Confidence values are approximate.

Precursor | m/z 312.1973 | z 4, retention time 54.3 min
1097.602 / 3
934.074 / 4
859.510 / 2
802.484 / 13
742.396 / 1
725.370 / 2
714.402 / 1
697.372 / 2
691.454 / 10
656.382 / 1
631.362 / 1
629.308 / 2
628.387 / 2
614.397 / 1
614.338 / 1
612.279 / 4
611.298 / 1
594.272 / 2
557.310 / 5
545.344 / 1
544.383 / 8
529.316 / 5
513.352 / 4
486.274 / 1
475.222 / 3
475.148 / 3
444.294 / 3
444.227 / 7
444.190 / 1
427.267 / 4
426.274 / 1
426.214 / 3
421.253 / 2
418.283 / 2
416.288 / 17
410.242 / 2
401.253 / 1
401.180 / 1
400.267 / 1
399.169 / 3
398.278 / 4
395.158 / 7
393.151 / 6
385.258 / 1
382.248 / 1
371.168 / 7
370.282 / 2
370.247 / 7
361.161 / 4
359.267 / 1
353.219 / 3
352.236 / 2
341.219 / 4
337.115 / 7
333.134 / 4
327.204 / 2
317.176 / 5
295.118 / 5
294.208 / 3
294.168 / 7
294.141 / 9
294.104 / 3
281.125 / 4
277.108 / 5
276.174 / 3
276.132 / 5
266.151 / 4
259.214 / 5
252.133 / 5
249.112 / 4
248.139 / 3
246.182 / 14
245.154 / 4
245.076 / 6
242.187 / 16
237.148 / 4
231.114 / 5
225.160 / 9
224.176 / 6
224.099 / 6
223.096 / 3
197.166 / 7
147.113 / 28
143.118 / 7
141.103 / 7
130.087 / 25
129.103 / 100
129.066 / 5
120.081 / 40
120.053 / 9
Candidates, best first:
  KLQGQFKGLVK (prob. 99%)
Modifications: none
Elemental formula: C58H100N16O14
Theoretical neutral mass: 1244.7605 Da
Precursor error: -0.3 ppm
Intensity explained: 55%
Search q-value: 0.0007
Protein match: RRP12-like protein (RRP12, Q5JTH9)
Residues: 1268-1278
Residues whose order the peaks leave open: K1-L2
Fragment ions: y1 = 147.11; y2 = 246.18; y3 = 359.27; y4 = 416.29; y5 = 544.38; y6 = 691.45; b2 = 242.19; b3 = 370.25; b4 = 427.27; y1-H2O = 129.10; y1-NH3 = 130.09; y4-H2O = 398.28; y7-NH3 = 802.48; y8-NH3 = 859.51; b2-H2O = 224.18; b2-NH3 = 225.16; b3-H2O = 352.24; b3-NH3 = 353.22; b4-NH3 = 410.24; immonium F = 120.08

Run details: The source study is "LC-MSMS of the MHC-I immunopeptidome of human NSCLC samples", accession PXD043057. Material from Homo sapiens was analysed. Proteogenomic study of the MHC class I immunopeptidome of primary non-small cell lung cancer tumors, using sample-specific RNA-seq databases to identify MHC I-associated peptides and classify them as mutated or unmutated tumor antigens. All runs are tumor samples from individual patients, some injected twice, with no treatment or control groups. Experimental condition: material: lung tumor tissue; clinical group: non-small cell lung carcinoma; extract: MHC class I immunoprecipitation (W6/32), eluted peptides. These are peptides measured without any protease digest. These spectra were measured on orbitrap.